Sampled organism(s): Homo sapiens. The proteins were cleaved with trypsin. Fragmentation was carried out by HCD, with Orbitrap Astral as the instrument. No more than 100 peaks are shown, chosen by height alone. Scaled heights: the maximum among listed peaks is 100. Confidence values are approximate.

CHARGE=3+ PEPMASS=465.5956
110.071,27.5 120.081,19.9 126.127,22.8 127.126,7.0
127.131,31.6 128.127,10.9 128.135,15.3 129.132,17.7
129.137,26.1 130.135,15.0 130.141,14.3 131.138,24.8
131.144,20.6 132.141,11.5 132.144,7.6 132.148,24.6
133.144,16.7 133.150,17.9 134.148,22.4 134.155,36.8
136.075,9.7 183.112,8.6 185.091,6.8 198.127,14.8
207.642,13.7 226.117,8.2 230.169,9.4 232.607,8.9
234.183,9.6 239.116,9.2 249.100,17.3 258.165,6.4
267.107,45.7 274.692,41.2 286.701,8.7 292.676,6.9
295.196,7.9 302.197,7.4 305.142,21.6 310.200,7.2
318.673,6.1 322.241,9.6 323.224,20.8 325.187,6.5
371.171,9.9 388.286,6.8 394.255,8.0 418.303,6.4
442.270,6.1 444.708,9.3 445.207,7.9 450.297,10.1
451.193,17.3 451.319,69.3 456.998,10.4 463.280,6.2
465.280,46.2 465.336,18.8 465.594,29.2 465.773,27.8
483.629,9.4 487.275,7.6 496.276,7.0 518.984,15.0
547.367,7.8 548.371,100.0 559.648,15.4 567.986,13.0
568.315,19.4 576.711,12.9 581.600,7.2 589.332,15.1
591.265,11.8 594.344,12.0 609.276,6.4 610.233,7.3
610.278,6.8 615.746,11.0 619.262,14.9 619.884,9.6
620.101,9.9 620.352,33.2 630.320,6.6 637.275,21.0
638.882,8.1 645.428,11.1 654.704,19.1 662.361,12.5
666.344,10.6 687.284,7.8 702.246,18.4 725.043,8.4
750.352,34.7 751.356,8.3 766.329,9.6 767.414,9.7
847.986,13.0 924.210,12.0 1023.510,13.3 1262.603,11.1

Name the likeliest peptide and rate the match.
- (+42.01)-SHPSWLPPK(+304.21) (prob. 99%)

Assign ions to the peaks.
110.07 (H immonium) | 126.13 (tag reporter) | 127.13 (tag reporter) | 127.13 (tag reporter) | 128.13 (tag reporter) | 128.14 (tag reporter) | 129.13 (tag reporter) | 129.14 (tag reporter) | 130.14 (tag reporter) | 130.14 (tag reporter) | 131.14 (tag reporter) | 131.14 (tag reporter) | 132.14 (tag reporter) | 132.14 (tag reporter) | 132.15 (tag reporter) | 133.14 (tag reporter) | 133.15 (tag reporter) | 134.15 (tag reporter) | 134.16 (tag reporter) | 239.12 (a2) | 249.10 (b2-H2O) | 267.11 (b2) | 274.69 (y2^2) | 371.17 (int PSW) | 451.19 (b4) | 451.32 (y1) | 465.59 (prec^3) | 548.37 (y2) | 609.28 (a5) | 619.26 (b5-H2O) | 637.28 (b5) | 645.43 (y3) | 750.35 (b6) | 751.36 (b6 isotope)

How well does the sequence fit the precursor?
Calculation gives m/z 465.5966, hence an error of -2.1 ppm.

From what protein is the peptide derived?
Lipoma-preferred partner (LPP, Q93052), residues 2 to 10.

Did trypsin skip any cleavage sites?
Missed cleavages: none.